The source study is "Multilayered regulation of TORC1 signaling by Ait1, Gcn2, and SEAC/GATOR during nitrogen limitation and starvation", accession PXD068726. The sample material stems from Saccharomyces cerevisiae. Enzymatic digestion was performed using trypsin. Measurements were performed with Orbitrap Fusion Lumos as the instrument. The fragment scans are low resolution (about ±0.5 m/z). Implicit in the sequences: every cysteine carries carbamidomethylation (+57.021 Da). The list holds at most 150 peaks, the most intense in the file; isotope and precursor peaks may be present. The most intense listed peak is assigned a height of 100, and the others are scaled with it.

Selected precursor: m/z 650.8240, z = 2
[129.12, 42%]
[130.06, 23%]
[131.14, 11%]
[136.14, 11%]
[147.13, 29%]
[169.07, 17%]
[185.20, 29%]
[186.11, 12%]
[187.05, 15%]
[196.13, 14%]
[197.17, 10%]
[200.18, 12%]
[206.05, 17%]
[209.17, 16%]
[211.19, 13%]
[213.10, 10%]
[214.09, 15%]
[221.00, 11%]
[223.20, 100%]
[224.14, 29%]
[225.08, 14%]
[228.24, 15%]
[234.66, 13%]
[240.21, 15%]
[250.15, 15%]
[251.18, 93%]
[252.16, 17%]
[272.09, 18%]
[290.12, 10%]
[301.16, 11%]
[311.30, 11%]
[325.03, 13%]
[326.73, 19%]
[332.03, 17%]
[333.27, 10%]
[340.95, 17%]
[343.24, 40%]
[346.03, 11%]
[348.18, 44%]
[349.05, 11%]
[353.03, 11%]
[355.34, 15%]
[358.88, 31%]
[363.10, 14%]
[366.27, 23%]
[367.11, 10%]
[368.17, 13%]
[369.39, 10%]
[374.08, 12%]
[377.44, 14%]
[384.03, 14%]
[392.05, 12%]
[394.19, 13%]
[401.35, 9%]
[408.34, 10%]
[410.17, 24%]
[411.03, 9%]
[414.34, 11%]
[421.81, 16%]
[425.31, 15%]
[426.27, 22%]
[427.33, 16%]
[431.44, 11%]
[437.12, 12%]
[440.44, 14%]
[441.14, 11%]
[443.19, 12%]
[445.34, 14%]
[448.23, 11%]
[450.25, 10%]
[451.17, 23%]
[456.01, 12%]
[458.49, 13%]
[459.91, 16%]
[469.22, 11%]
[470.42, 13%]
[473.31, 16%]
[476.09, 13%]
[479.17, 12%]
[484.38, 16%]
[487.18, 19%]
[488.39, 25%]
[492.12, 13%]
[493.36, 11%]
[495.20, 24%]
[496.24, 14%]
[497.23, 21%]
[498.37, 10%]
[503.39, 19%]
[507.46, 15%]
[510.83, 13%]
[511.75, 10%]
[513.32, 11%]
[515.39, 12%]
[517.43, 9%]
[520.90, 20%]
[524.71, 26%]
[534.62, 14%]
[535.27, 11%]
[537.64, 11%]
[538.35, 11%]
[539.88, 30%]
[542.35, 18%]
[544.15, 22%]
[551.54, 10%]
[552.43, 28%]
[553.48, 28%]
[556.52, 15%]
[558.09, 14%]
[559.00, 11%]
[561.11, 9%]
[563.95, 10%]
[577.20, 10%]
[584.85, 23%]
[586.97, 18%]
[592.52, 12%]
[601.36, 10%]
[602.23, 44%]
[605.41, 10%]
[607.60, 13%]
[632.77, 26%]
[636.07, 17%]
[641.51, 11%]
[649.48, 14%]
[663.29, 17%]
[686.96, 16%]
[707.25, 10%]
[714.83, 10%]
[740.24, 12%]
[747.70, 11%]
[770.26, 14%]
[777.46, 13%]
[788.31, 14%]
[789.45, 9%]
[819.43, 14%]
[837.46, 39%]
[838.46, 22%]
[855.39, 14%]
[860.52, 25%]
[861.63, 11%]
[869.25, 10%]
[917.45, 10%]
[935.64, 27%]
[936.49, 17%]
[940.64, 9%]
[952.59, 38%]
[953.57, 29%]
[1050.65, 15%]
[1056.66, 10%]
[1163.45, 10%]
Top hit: HLDPSLNT[+79.9663]PVK (prob. 0.98)
Molecular formula: C54H90N15O20P; Theoretical neutral mass: 1299.6224 Da; Precursor error: +8.5 ppm; Backbone bonds with an ion: 7 of 10; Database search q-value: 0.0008; Source protein: Topoisomerase I damage affected protein 11 (TDA11, P38854); Protein positions: 229-239; Taxon: Saccharomyces cerevisiae; Neutral mass: 1299.633 Da; Stretches of unproven order: H1-L2, S5-L6, P9-V10
Interpreted peaks:
  147.13 y1
  343.24 y3
  838.46 y7
  251.18 b2
  366.27 b3
  663.29 b6
  777.46 b7
  129.12 y1-H2O
  228.24 y2-H2O
  426.27 y4-H3PO4
  837.46 y8-H3PO4
  952.59 y9-H3PO4
  348.18 b3-H2O
  223.20 a2
  602.23 precursor-H3PO4^2
  953.57 y9-H3PO4 isotope